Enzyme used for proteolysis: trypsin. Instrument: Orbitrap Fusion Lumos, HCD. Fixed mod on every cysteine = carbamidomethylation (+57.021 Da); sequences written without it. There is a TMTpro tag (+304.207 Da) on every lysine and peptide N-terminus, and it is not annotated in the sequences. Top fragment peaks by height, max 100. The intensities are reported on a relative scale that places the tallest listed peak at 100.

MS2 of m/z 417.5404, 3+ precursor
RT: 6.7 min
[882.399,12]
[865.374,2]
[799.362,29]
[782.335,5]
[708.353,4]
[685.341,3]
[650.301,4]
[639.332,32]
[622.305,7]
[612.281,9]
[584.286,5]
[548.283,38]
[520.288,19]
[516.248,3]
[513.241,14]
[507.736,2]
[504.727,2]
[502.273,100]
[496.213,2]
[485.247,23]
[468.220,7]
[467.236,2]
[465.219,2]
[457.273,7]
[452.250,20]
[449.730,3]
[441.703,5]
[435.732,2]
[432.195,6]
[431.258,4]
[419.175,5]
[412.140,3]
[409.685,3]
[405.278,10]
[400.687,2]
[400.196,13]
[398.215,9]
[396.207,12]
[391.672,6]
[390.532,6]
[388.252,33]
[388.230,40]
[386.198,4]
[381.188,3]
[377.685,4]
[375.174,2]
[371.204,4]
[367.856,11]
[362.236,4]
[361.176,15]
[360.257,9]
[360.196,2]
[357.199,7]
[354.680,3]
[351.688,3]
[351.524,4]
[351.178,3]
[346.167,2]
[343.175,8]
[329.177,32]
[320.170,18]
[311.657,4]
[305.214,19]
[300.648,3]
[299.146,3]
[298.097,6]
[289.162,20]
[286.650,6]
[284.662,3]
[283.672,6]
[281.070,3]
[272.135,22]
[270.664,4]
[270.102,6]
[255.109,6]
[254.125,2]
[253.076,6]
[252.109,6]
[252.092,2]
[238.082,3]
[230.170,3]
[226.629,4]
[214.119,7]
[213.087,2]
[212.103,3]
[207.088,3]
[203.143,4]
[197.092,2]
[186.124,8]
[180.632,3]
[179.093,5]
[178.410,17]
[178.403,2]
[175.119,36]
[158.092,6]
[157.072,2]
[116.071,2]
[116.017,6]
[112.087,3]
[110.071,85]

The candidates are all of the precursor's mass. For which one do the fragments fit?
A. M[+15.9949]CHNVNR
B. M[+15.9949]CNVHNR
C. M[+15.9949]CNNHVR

The peptide is M[+15.9949]CHNVNR (A). Ion types: b and y; matched: 11 for A, 7 for B and 6 for C.

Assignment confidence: 0.99
Peaks accounted for: 110.07 = imm. H | 112.09 = imm. R-NH3 | 158.09 = y1-NH3 | 175.12 = y1 | 186.12 = internal NV-CO | 214.12 = internal NV | 252.11 = internal HN | 270.10 = internal CH-CO | 272.14 = y2-NH3 | 289.16 = y2 | 298.10 = internal CH | 305.21 = whole tag | 311.66 = y5-NH3 2+ | 320.17 = y5 2+ | 351.18 = internal HNV | 371.20 = y3-NH3 | 375.17 = b3 2+ | 388.23 = y3 | 391.67 = y6-NH3 2+ | 396.21 = precursor-CH4SO 3+ | 412.14 = internal CHN | 432.20 = b4 2+ | 452.25 = b1 | 465.22 = internal HNVN | 485.25 = y4-NH3 | 502.27 = y4 | 548.28 = b2-CH4SO | 584.29 = a2 | 612.28 = b2 | 622.31 = y5-NH3 | 639.33 = y5 | 685.34 = b3-CH4SO | 782.34 = y6-NH3 | 799.36 = y6